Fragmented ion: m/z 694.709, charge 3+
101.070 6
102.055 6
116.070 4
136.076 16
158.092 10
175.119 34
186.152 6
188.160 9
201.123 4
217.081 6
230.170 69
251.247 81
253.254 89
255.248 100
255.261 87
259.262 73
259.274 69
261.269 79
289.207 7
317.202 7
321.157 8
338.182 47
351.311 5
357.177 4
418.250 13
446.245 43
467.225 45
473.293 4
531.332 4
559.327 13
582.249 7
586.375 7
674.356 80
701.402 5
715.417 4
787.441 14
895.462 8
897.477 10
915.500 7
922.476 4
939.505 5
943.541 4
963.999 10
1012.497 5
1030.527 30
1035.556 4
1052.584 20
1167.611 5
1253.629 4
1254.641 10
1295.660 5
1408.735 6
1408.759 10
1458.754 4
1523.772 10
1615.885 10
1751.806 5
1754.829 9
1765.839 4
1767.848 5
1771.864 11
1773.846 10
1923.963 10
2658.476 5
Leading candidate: [TMT6plex]-SEIDLQDIK[TMT6plex]DEYR
Conf.: 0.99
PTMs: a TMT 6/10/11-plex tag on the N-terminus and a TMT 6/10/11-plex tag on K9
Calculated mass: 2081.1046 Da
Backbone bonds with an ion: 12 of 12
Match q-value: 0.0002
Protein match: Annexin (MGAL_10B036315, A0A8B6HKX6)
Taxon: Mytilus galloprovincialis
Observed mass: 2081.105 Da
Residues the ladder does not order: none
Ions assigned: b4 (674.36); whole tag (230.17); y2 (338.18); y3 (467.23); b2 (446.25); y1 (175.12); b7 (1030.53); y6 (1052.58); imm. Y (136.08); b5 (787.44); b3 (559.33); a2 (418.25); b6-H2O (897.48); y9 (1408.76); y1-NH3 (158.09); y10 (1523.77); b10 (1615.89); y2-NH3 (321.16); internal DIK[TMT6plex] (586.38); a1 (289.21); y4 (582.25); b1 (317.20); b6 (915.50); imm. E (102.06); imm. Q (101.07); y8 (1295.66); b7-H2O (1012.50); y5 (939.51); internal DIK[TMT6plex]D (701.40); y7 (1167.61); a3 (531.33); y5-NH3 (922.48); internal IK[TMT6plex]DE (715.42); y6-NH3 (1035.56); internal DLQ (357.18)

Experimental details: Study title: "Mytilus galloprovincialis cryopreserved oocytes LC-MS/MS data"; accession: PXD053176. Taxon: Mytilus galloprovincialis. Experimental condition: material: oocytes; multiplexed conditions: seawater control, DMSO 1.5 M, ethylene glycol 1.5 M, each cryoprotectant with flash freezing or monitored slow freezing; fraction: 3. The digestion used trypsin. MS/MS acquired on LTQ Orbitrap Elite.